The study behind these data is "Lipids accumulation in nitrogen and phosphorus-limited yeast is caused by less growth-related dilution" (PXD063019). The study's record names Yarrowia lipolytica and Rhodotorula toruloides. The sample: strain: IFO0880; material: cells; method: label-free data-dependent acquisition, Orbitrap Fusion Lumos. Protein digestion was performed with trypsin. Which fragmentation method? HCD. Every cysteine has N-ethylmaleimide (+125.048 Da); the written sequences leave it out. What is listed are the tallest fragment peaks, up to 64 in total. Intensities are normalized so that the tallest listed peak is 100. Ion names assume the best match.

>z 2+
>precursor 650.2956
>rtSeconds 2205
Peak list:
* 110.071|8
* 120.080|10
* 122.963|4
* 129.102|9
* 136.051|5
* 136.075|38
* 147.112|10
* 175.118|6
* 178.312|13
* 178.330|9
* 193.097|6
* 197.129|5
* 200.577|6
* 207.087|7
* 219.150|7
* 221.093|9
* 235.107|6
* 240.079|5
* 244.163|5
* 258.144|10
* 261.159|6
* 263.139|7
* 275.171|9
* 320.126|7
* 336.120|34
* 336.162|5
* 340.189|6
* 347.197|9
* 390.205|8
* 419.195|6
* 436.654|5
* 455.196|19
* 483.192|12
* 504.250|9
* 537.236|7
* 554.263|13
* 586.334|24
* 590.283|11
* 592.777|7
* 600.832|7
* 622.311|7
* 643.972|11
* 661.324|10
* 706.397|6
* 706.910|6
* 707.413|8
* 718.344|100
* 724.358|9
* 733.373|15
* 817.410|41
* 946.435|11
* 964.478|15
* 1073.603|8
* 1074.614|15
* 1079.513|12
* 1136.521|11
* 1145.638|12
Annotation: 120.080 imm. F | 129.102 y1-H2O+ | 136.075 imm. Y | 147.112 y1+ | 193.097 a2+ | 221.093 b2+ | 258.144 y2-H2O+ | 320.126 int GDF | 336.120 b3+ | 347.197 y3+ | 419.195 int GDFV | 455.196 a4+ | 483.192 b4+ | 590.283 y5+ | 661.324 y6+ | 718.344 y7+ | 817.410 y8+ | 964.478 y9+ | 1079.513 y10+ | 1136.521 y11+
Match: YGDFVGAENAEK 99%
Mods: none; Elemental formula: C57H82N14O21; Error: -1.0 ppm; Matched intensity: 55%; Observed mass: 1298.577 Da; Order not fixed by the main ion series: E8-N9, A10-E11